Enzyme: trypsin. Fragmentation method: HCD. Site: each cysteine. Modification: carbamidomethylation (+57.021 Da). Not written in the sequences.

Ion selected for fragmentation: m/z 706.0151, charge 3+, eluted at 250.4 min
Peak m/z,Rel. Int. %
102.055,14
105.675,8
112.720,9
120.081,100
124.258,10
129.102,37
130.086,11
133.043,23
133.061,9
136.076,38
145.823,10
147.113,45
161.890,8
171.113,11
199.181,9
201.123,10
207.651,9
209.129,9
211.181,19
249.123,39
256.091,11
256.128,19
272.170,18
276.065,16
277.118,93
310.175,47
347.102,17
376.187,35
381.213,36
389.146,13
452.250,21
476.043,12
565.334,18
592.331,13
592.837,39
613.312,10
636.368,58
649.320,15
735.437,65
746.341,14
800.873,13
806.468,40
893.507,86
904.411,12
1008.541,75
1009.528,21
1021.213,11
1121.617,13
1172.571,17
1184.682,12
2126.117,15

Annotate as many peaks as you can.
102.055 (E immonium) | 120.081 (F immonium) | 129.102 (y1-H2O) | 130.086 (y1-NH3) | 133.043 (C(cam) immonium) | 136.076 (Y immonium) | 147.113 (y1) | 171.113 (internal VA) | 249.123 (a2) | 276.065 (internal DC) | 277.118 (b2) | 310.175 (y2) | 347.102 (internal ADC) | 376.187 (b3) | 381.213 (y3) | 389.146 (internal DCL) | 452.250 (y4) | 565.334 (y5) | 636.368 (y6) | 649.320 (b6) | 735.437 (y7) | 806.468 (y8) | 893.507 (y9) | 1008.541 (y10) | 1121.617 (y11)

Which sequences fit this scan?
* FEVSSVADCLDSAVALAAYK: very high

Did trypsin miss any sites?
Missed sites: 0.

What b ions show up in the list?
b2, b3 and b6.

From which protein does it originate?
Peroxisomal acyl-coenzyme A oxidase 3 (ACOX3, O15254), residues 500 to 519.